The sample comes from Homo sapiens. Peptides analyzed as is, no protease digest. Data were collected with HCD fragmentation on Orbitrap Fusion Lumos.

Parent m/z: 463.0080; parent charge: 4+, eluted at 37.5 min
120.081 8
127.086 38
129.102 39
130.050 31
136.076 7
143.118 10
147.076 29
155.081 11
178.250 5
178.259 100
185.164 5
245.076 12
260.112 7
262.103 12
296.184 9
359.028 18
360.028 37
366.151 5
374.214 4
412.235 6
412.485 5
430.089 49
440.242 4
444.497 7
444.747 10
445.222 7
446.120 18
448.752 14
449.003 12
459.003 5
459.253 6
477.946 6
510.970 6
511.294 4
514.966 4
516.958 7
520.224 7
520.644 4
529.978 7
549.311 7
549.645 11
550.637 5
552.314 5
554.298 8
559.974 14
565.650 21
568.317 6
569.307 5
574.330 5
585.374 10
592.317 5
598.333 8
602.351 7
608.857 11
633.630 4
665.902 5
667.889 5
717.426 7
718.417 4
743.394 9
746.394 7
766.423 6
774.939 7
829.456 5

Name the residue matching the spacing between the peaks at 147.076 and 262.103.
Gap 115.027: aspartate (D), residue mass 115.027.

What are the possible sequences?
GPNNHLLKNMKKIVDQ
Probability: 0.99

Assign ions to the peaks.
a_2+ = 127.086, y_1-NH3+ = 130.050, y_1+ = 147.076, b_2+ = 155.081, y_2-NH3+ = 245.076, y_2+ = 262.103, int. NNH = 366.151, y_15++++ = 448.752, y_15++++ 13C = 449.003, b_5+ = 520.224, b_14+++ = 529.978, y_9++ = 552.314, y_14+++ = 565.650, b_15+++ = 568.317, y_5+ = 602.351, y_10++ = 608.857, b_7+ = 746.394